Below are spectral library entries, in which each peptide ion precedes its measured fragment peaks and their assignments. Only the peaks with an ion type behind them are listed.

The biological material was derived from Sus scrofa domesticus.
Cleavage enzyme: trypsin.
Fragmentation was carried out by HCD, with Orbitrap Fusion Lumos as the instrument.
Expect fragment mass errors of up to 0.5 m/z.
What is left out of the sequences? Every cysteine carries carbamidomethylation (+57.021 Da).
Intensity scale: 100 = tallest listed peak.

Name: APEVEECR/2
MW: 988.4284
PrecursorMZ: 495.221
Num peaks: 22
141.15 24 a2
169.16 17 b2
175.13 5 y1
297.24 3 y4 2+
298.15 18 b3
335.13 12 y2
369.26 5 a4
397.18 5 b4
459.85 100 y7 2+
464.14 11 y3
465.04 3 y3 13C
486.31 5 precursor-H2O 2+
575.10 3 y4-H2O
593.15 36 y4
594.09 9 y4 13C
692.26 40 y5
693.22 13 y5 13C
803.24 4 y6-H2O
821.26 47 y6
822.28 17 y6 13C
918.26 6 y7
919.30 3 y7 13C
Estimated confidence: 99%

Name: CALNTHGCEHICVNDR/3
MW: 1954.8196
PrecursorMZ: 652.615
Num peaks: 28
175.18 23 y1
204.13 54 a2
232.14 60 b2
345.17 35 b3
457.20 9 y7 2+
503.29 7 y4
575.85 24 y14 3+
590.93 33 b10 2+
599.64 13 y15 3+
630.46 32 y10 2+
663.23 56 y5
664.18 23 y5 13C
698.84 54 y11 2+
749.43 45 y12 2+
754.29 8 b7
776.26 35 y6
777.27 16 y6 13C
797.44 13 y13-H2O 2+
806.48 73 y13 2+
854.14 13 y14-H2O 2+
863.02 100 y14 2+
891.40 7 b15 2+
898.51 15 y15 2+
913.35 9 y7
1043.35 13 b9
1044.30 7 b9 13C
1180.38 6 b10
1259.45 8 y10
Estimated confidence: 99%